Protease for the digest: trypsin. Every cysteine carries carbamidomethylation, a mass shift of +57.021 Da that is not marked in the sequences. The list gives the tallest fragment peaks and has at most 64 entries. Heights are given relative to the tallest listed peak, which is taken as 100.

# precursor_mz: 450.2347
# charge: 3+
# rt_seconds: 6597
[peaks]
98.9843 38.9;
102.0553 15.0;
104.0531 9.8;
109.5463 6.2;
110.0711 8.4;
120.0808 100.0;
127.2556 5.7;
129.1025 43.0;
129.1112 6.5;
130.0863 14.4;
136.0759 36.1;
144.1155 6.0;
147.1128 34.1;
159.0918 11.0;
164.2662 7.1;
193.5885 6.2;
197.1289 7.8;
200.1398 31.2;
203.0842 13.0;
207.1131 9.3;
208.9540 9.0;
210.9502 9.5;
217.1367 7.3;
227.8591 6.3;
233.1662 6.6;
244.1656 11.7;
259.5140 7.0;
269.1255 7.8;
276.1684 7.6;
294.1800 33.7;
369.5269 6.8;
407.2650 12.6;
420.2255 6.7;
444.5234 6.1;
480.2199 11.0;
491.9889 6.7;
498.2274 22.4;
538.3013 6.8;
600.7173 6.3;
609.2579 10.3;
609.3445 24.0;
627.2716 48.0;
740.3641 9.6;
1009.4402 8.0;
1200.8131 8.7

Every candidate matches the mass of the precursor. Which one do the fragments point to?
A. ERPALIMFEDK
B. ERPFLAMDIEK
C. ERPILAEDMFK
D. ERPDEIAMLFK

D
Match counts for b and y ions: 1 for A, 1 for B, 2 for C and 8 for D.

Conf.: confident
Peak annotations:
a1	102.0553
imm M	104.0531
imm F	120.0808
y1-H2O	129.1025
y1-NH3	130.0863
y1	147.1128
internal AM	203.0842
b2-NH3	269.1255
y2-H2O	276.1684
y2	294.1800
y3	407.2650
b4-H2O	480.2199
b4	498.2274
y4	538.3013
b5-H2O	609.2579
y5	609.3445
b5	627.2716
b6	740.3641